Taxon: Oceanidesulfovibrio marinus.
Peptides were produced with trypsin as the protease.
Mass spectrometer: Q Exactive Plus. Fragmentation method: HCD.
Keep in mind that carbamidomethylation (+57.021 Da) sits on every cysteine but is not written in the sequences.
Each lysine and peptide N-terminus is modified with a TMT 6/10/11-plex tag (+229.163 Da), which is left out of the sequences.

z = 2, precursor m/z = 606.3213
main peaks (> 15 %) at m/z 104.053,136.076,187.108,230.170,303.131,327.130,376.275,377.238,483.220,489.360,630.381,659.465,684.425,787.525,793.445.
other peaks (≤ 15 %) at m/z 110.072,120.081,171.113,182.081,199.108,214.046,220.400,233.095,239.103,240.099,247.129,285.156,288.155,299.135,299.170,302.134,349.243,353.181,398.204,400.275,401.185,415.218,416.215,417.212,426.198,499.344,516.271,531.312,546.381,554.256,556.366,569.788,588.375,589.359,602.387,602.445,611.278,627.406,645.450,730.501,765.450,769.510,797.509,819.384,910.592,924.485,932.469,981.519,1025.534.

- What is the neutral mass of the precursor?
  From (m/z − 1.00728) × 2 we get 1210.628 Da.

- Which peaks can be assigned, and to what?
  187.108 -> y2, 136.076 -> imm Y, 793.445 -> b5, 630.381 -> b4, 230.170 -> tag ion, 377.238 -> b1, 104.053 -> imm M, 120.081 -> imm F, 924.485 -> b6, 1025.534 -> b7, 288.155 -> y3, 531.312 -> b3, 602.387 -> a4, 349.243 -> a1, 765.450 -> a5, 401.185 -> y4-H2O, 417.212 -> int PGVY

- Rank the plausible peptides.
  FPGVYMTPA (prob. 99%)

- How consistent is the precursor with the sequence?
  m/z (calc) = 606.3202; error = +1.8 ppm.

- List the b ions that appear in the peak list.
  b1, b3, b4, b5, b6 and b7.

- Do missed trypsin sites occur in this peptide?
  No missed sites.